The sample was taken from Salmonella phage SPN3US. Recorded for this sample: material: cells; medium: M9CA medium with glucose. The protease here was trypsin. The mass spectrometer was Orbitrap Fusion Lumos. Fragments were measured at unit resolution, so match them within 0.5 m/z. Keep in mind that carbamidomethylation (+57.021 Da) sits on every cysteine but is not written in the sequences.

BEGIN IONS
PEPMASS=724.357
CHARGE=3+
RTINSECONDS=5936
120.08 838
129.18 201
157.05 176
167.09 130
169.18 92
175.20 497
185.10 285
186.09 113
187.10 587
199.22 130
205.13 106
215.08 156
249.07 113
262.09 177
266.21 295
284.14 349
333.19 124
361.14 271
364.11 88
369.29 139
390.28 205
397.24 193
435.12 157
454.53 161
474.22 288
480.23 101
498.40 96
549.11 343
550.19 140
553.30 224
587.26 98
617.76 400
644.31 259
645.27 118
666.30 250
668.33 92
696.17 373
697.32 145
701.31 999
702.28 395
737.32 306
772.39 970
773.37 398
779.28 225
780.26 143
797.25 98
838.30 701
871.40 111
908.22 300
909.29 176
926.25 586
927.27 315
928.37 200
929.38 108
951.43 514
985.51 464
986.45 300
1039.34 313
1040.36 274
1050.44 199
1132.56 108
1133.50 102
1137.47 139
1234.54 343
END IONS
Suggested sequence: (pyro)-QHDANFTELFGGVAGGLIADR, probability 0.99
Modified residues: cyclisation to pyroglutamate on the N-terminus
Chemical formula: C96H143N27O31
Theoretical neutral mass: 2170.0443 Da
Explained intensity: 53%
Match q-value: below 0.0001
Protein: Uncharacterized protein (SPN3US_0252, G5DEZ5)
Location: 65-85
Precursor neutral mass: 2170.049 Da
Fragment ions:
y7: 701.31
y8: 772.39
imm(F): 120.08
b8: 926.25
y1: 175.20
y11: 985.51
y8 iso1: 773.37
y7 iso1: 702.28
b6: 696.17
b5: 549.11
b8 iso1: 927.27
b9: 1039.34
y11 iso1: 986.45
y4: 474.22
y3: 361.14
y6: 644.31
b7-H2O: 779.28
y1-H2O: 157.05
b4: 435.12
b6 iso1: 697.32
b5 iso1: 550.19
y6 iso1: 645.27
b2: 249.07
y9: 871.40
y12: 1132.56
y5: 587.26
b7: 797.25
b3: 364.11